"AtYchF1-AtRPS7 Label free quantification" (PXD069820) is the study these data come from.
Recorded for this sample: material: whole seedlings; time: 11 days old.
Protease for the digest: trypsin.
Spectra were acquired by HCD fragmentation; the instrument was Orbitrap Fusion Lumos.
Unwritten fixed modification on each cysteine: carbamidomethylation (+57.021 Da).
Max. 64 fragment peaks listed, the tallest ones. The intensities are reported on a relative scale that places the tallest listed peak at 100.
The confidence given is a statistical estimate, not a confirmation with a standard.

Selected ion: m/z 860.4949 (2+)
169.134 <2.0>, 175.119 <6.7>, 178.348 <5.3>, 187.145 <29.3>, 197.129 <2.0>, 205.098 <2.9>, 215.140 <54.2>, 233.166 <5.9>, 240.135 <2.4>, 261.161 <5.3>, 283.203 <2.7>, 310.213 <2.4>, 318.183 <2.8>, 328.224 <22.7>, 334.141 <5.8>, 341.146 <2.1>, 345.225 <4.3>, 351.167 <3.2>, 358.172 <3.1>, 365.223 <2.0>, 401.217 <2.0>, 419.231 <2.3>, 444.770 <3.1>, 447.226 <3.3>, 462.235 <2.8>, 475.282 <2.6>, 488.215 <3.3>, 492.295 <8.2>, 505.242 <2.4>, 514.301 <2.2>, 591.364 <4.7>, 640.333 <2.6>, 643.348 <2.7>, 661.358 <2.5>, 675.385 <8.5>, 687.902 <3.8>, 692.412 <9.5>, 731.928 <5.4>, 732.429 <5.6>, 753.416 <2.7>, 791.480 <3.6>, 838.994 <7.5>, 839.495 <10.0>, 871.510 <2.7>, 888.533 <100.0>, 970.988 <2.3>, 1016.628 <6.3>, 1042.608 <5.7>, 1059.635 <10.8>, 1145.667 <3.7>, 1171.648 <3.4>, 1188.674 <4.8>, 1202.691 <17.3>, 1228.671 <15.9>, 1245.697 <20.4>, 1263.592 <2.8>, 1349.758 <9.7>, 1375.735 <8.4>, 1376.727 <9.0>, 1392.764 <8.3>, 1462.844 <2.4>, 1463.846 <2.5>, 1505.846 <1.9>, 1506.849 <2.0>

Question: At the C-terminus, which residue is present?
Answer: It is arginine (R).

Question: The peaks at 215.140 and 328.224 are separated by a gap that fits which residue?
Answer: A gap of 113.084 fits leucine or isoleucine (L/I), residue mass 113.084.

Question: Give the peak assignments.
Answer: 175.119 (y_1), 345.225 (y_3), 492.295 (y_4), 591.364 (y_5), 692.412 (y_6), 791.480 (y_7), 888.533 (y_8), 444.770 (y_8++), 1059.635 (y_9), 1188.674 (y_10), 1245.697 (y_11), 1392.764 (y_12), 1505.846 (y_13), 215.140 (b_2), 328.224 (b_3), 661.358 (b_6), 675.385 (y_6-NH3), 871.510 (y_8-NH3), 1042.608 (y_9-NH3), 1171.648 (y_10-NH3), 197.129 (b_2-H2O), 310.213 (b_3-H2O), 514.301 (b_5-H2O), 643.348 (b_6-H2O), 187.145 (a_2), 205.098 (FG internal), 233.166 (LF-CO internal), 261.161 (LF internal), 318.183 (LFG internal), 334.141 (FGE internal), 358.172 (GEK[+43.0058] internal), 447.226 (LFGE internal), 505.242 (FGEK[+43.0058] internal), 1506.849 (y_13 iso1)

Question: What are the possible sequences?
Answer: TLLFGEK[+43.0058]PVTVFGIR (0.90)

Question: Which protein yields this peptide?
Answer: Glyceraldehyde-3-phosphate dehydrogenase GAPC2, cytosolic (GAPC2, Q9FX54), residues 70 to 84 (not unique: other genes encoding it, 5).